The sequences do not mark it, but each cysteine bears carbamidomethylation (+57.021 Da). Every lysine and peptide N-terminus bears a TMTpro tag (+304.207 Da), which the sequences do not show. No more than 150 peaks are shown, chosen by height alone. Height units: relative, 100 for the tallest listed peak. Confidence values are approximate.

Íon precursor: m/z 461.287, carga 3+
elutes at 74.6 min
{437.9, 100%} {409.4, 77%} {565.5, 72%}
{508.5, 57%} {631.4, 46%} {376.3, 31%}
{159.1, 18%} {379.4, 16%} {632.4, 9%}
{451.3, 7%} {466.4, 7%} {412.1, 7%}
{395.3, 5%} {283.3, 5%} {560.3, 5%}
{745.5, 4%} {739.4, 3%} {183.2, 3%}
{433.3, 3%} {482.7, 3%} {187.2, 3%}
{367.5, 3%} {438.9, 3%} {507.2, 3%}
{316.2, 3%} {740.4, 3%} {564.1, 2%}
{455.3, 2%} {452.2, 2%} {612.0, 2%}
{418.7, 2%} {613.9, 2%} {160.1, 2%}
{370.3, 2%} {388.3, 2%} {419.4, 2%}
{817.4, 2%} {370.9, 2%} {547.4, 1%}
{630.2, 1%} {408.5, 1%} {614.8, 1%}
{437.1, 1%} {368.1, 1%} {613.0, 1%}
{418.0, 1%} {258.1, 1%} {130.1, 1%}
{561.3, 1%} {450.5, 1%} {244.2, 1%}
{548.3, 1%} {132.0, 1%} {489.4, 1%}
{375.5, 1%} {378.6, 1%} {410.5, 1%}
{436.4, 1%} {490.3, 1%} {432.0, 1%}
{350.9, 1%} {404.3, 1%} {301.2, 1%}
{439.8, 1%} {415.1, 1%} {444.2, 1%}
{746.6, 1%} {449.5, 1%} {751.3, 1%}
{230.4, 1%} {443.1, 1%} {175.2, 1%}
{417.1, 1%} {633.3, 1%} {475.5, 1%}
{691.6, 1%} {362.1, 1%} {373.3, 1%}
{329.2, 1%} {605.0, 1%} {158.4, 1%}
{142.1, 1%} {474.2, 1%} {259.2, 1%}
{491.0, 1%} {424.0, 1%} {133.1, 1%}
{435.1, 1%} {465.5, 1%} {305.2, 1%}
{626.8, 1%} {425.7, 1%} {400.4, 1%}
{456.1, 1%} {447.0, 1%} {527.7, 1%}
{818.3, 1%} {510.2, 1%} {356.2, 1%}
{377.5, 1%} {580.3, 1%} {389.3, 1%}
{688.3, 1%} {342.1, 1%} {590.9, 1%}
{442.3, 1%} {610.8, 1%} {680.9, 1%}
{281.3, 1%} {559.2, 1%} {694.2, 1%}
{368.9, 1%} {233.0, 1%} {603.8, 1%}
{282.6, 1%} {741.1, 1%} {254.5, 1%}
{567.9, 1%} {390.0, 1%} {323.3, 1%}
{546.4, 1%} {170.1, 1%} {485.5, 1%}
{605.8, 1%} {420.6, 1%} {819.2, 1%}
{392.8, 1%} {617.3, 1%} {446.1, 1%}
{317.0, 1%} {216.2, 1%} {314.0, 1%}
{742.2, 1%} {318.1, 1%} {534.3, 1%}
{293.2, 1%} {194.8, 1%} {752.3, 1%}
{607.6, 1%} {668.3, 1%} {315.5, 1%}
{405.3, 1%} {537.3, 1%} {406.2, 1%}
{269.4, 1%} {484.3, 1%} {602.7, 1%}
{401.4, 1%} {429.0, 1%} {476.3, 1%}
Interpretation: ALAAWGGK
Confidence: 0.99
Mods: only the fixed ones
Theoretical neutral mass: 1380.8375 Da
Explained intensity: 78%
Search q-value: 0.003
Termini: one end was not made by the enzyme
Order not fixed by the main ion series: A1-A3
Interpreted peaks: 451.3 -> y1; 508.5 -> y2; 565.5 -> y3; 283.3 -> y3(2+); 412.1 -> y5(2+); 560.3 -> b3; 631.4 -> b4; 316.2 -> b4(2+); 409.4 -> b5(2+); 437.9 -> b6(2+); 466.4 -> b7(2+); 433.3 -> y1-H2O; 376.3 -> b1 or y4(2+); 159.1 -> immonium W; 452.2 -> y1 iso1; 561.3 -> b3 iso1; 632.4 -> b4 iso1

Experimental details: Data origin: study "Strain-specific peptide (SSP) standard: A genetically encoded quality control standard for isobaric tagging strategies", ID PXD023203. The sample was obtained from Mus musculus. Sample details: material: liver; mixed channels: liver from 8 mouse strains (129S1/SvImJ, A/J, C57BL/6J, CAST/EiJ, NOD/ShiLtJ, NZO/HlLtJ, PWK/PhJ, WSB/EiJ). Proteolysis was carried out with trypsin. Spectra were recorded on Orbitrap Eclipse using CID fragmentation. Low-resolution MS/MS; allow 0.5 m/z on fragment masses.